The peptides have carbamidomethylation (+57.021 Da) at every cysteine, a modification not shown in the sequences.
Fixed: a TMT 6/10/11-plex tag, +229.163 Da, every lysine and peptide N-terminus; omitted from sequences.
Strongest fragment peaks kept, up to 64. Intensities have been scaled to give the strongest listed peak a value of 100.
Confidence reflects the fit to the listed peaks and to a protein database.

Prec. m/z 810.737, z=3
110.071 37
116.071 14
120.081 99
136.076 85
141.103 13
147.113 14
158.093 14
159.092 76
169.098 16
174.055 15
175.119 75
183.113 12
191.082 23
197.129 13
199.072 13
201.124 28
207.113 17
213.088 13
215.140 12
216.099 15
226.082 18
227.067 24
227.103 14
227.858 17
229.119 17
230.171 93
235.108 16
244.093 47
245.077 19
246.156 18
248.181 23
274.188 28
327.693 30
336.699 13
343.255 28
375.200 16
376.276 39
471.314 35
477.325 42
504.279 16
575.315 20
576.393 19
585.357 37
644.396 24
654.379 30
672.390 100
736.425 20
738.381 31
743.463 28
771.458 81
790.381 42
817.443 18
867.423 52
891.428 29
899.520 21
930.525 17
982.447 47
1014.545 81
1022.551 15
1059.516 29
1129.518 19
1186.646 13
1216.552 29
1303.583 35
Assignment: LQNSVQDLSSFDEYATEVR - 99%
Chemical formula: C102[13C]4H165N26[15N]O38 | Explained intensity: 65% | Cleavages seen: 17 of 18 | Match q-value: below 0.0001 | From protein: V-type proton ATPase subunit H (VhaSFD, Q9V3J1) | Location: 321-339 | Measured neutral mass: 2429.189 Da | Order taken from the database: T16-E17
Explained peaks: 120.081 (immonium F); 136.076 (immonium Y); 158.093 (y1-NH3); 175.119 (y1); 183.113 (internal-LS-H2O); 201.124 (internal-LS); 207.113 (internal-SF-CO); 216.099 (internal-QD-CO); 227.067 (internal-DE-H2O); 229.119 (internal-DL); 230.171 (tag ion); 235.108 (internal-SF); 244.093 (internal-QD); 245.077 (internal-DE); 274.188 (y2); 343.255 (b1); 471.314 (b2); 504.279 (y4); 575.315 (y5); 585.357 (b3); 644.396 (a4); 654.379 (b4-H2O); 672.390 (b4); 738.381 (y6); 743.463 (a5); 771.458 (b5); 867.423 (y7); 899.520 (b6); 982.447 (y8); 1014.545 (b7); 1129.518 (y9); 1216.552 (y10); 1303.583 (y11)

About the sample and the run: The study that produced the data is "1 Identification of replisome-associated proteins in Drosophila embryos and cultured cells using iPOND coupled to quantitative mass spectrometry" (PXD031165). The sample material stems from Drosophila melanogaster. Conditions of this sample: extract: iPOND streptavidin pull-down of EdU-labelled nascent chromatin; multiplexed conditions: EdU pulse and thymidine chase replicates. Protease for the digest: trypsin. The experiment used HCD for fragmentation.